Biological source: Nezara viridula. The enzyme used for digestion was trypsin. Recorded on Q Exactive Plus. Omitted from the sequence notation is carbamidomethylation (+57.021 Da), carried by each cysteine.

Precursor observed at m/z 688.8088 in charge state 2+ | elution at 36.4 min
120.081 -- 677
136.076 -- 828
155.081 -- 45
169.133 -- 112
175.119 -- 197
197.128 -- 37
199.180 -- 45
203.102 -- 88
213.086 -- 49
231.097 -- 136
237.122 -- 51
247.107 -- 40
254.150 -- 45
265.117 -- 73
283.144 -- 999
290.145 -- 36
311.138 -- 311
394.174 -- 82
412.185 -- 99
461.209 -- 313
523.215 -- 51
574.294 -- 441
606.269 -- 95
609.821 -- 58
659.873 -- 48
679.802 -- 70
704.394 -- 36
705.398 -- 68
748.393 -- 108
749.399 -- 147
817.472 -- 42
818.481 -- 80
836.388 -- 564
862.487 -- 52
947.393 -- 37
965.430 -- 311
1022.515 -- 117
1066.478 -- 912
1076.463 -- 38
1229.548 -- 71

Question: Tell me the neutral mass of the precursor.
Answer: Taking the proton mass 1.00728 off the m/z and then multiplying by 2 gives 1375.603 Da.

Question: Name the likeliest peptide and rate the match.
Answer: FYTVFDGEQDR
Chance of being right: 99%
Could also be: none

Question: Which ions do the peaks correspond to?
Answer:
m/z 120.081: imm F
m/z 136.076: imm Y
m/z 175.119: y1
m/z 237.122: int YT-CO
m/z 247.107: int YT-H2O
m/z 265.117: int YT
m/z 283.144: a2
m/z 290.145: y2
m/z 311.138: b2
m/z 394.174: b3-H2O
m/z 412.185: b3
m/z 606.269: y10-H2O 2+
m/z 679.802: prec-H2O 2+
m/z 965.430: y8
m/z 1066.478: y9
m/z 1229.548: y10

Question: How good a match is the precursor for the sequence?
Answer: Theoretical m/z 688.8095; mass error -1.0 ppm.

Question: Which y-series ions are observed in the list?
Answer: y1, y2, y8, y9 and y10.